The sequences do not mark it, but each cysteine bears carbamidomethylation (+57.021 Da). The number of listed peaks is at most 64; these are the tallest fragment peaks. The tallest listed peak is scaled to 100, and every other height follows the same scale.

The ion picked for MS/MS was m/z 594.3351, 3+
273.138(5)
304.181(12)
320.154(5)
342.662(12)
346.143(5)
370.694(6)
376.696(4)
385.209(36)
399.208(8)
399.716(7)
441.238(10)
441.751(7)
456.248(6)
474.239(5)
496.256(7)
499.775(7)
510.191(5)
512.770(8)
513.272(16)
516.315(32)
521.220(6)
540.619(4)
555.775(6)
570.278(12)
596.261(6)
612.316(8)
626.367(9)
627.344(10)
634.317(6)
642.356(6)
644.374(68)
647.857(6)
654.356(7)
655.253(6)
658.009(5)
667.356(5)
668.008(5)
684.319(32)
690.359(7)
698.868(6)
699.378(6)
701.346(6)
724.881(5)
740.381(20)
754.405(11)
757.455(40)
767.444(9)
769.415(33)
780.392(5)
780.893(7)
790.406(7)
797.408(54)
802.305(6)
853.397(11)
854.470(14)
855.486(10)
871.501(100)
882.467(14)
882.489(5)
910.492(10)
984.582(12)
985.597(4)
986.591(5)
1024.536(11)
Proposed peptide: FRHENIINIQEVIR (very high, 99%)
Theoretical neutral mass: 1779.9744 Da
Precursor error: +5.1 ppm
Matched intensity: 60%
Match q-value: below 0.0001
Neutral mass: 1779.983 Da
Order taken from the database: F1-R2, E11-R14
Fragment assignments:
- y4, 516.32
- y5 +Q, 644.37
- y6 +I, 757.46
- y7 +N, 871.50
- y8 +I, 984.58
- b2 +FR, 304.18
- b3 +H, 441.24
- b4 +E, 570.28
- b5 +N, 684.32
- b5^2+, 342.66
- b6 +I, 797.41
- b6^2+, 399.21
- b7 +I, 910.49
- b8 +N, 1024.54
- b8^2+, 512.77
- y5-H2O, 626.37
- y5-NH3, 627.34
- y7-NH3, 854.47
- b6-NH3, 780.39
- a6, 769.42

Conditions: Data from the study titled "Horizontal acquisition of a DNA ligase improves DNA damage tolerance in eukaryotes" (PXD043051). Sampled organism(s): Adineta vaga. Conditions of this sample: material: whole animal soluble protein extract. Peptides were generated by digestion with trypsin. What were the spectra measured on? timsTOF Pro.